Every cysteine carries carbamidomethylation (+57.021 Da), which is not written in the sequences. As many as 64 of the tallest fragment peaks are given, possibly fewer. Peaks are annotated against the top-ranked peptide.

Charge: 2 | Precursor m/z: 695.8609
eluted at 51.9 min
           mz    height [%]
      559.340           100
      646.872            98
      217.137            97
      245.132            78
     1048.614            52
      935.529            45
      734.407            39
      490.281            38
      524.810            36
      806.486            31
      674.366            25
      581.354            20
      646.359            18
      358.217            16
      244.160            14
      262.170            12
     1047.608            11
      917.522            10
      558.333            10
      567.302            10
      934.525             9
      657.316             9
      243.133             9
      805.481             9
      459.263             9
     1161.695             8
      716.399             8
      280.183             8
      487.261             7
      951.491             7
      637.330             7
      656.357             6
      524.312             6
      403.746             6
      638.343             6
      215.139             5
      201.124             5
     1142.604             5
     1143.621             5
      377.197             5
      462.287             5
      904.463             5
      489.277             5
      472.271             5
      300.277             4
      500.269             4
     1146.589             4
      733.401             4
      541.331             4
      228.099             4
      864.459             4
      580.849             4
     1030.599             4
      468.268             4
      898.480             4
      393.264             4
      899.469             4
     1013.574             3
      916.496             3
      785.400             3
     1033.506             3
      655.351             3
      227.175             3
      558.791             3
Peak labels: 280.18 = y2 | 393.26 = y3 | 657.32 = y5 | 904.46 = y7 | 1033.51 = y8 | 1146.59 = y9 | 245.13 = b2 | 358.22 = b3 | 487.26 = b4 | 734.41 = b6 | 262.17 = y2-H2O | 462.29 = y4-H3PO4 | 559.34 = y5-H3PO4 | 674.37 = y6-H3PO4 | 806.49 = y7-H3PO4 | 403.75 = y7-H3PO4^2 | 935.53 = y8-H3PO4 | 468.27 = y8-H3PO4^2 | 1048.61 = y9-H3PO4 | 524.81 = y9-H3PO4^2 | 1161.70 = y10-H3PO4 | 581.35 = y10-H3PO4^2 | 716.40 = b6-H2O | 1142.60 = b10-H3PO4 | 217.14 = a2 | 459.26 = a4 | 646.87 = parent-H3PO4^2 | 215.14 = int. IE-CO | 227.18 = int. LI | 243.13 = int. IE | 377.20 = int. EK[+4.0251]D | 490.28 = int. IEK[+4.0251]D
Peptide: MLIEK[+4.0251]DPS[+79.9663]LEK[+4.0251]
Reliability: secure
Monoisotopic mass: 1389.7066 Da | Error: +0.4 ppm | Intensity explained: 80% | Backbone bonds with an ion: 6 of 10 | Source protein: Periphilin-1 (PPHLN1, Q8NEY8) | Location: 318-328 | Organism: Homo sapiens | Observed mass: 1389.707 Da | Stretches of unproven order: M1-L2, K5-D6, P7-S8, E10-K11

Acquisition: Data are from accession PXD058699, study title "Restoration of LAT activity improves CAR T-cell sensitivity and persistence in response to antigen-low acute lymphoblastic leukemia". The material is from Homo sapiens. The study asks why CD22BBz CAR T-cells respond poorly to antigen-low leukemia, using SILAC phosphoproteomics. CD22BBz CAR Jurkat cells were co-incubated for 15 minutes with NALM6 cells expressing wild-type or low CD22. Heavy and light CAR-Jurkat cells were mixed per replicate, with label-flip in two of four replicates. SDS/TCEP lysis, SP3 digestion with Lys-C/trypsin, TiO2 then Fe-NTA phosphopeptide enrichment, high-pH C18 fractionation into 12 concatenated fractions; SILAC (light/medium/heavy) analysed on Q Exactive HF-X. The sample: strain: Jurkat (CD22BBz CAR clone) co-incubated with NALM6; material: cells; time: 15 min co-incubation; extract: phosphopeptides (TiO2 and Fe-NTA enrichment); fraction: high pH fraction 5. The proteins underwent trypsin digestion. Fragmentation was carried out by HCD, with Q Exactive HF-X as the instrument.